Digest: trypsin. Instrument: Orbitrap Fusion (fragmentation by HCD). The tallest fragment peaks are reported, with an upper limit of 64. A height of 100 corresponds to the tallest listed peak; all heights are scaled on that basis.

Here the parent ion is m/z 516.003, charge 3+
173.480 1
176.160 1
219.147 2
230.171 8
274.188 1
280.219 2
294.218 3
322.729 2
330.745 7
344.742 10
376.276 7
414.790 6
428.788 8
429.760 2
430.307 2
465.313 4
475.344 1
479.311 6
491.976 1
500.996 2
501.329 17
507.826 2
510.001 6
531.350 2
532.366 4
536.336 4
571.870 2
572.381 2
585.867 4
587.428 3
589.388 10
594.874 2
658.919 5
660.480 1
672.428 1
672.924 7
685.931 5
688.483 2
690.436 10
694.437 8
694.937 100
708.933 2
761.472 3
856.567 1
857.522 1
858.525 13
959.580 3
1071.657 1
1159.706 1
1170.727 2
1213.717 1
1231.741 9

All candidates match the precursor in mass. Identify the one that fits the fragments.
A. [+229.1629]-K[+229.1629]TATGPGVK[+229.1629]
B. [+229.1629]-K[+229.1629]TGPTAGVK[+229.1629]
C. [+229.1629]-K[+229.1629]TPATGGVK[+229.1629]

C fits best. b and y ions matched in the spectrum: 15 for A, 15 for B and 20 for C.

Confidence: 0.99
Annotated peaks: y1 at 376.276 | y2 at 475.344 | y3 at 532.366 | y4 at 589.388 | y5 at 690.436 | y6 at 761.472 | y7 at 858.525 | y8 at 959.580 | b1 at 587.428 | b1²⁺ at 294.218 | b2 at 688.483 | b2²⁺ at 344.742 | b4 at 856.567 | b4²⁺ at 428.788 | b5²⁺ at 479.311 | b6²⁺ at 507.826 | b7 at 1071.657 | b7²⁺ at 536.336 | b8 at 1170.727 | b8²⁺ at 585.867 | y5-H2O at 672.428 | a2 at 660.480 | p-H2O³⁺ at 510.001 | whole tag at 230.171